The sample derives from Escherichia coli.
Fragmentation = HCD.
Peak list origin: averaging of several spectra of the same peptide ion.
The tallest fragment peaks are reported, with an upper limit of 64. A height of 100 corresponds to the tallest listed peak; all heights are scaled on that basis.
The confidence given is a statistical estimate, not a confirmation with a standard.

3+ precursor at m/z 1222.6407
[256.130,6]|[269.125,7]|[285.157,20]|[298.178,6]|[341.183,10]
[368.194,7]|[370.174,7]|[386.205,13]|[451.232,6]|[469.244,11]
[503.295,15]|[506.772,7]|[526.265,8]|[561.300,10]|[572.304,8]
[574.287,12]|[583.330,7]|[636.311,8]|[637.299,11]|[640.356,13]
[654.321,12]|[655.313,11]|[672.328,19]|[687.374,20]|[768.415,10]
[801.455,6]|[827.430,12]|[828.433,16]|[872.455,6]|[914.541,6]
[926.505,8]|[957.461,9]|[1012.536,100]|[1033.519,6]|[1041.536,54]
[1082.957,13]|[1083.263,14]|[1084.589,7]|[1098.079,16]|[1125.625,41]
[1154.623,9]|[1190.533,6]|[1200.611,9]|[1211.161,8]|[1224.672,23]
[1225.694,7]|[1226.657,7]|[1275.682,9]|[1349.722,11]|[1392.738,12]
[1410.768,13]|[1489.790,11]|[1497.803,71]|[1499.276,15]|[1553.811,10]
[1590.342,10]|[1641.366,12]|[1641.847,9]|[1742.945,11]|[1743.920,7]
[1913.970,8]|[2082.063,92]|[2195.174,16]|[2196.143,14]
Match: VNATTGQPLSFELLLPASSNSQWVLPFQHSLQR
Certainty: very high
Competing matches: n/a
Modifications: none | Elemental formula: C166H257N45O49 | Theoretical neutral mass: 3664.9002 Da | Protein: Uncharacterized protein YejA (yejA, P33913) | Location: 423-455 | Taxon: Escherichia coli | Order not fixed by the main ion series: V1-A3, G6-Q7, P8-L9, S10-F11, P16-A17, S18-Q22, W23-V24, P26-F27, S30-R33
Peaks accounted for: 256.130 PAS internal | 285.157 b3 | 298.178 PLS internal | 368.194 b4-H2O | 386.205 b4 | 469.244 b5-H2O | 503.295 y4 | 506.772 y8++ | 526.265 b6-H2O | 574.287 PLSFE internal | 640.356 y5 | 654.321 b7-H2O | 655.313 b7-NH3 | 672.328 b7 | 687.374 PLSFEL internal | 768.415 y6 | 1012.536 y8 | 1041.536 y18++ | 1098.079 y19++ | 1125.625 y9 | 1154.623 y20++ | 1211.161 y21++ | 1275.682 y22++ | 1392.738 y24++ | 1410.768 y11 | 1497.803 y26++ | 1590.342 y28++ | 1913.970 y16 | 2082.063 y18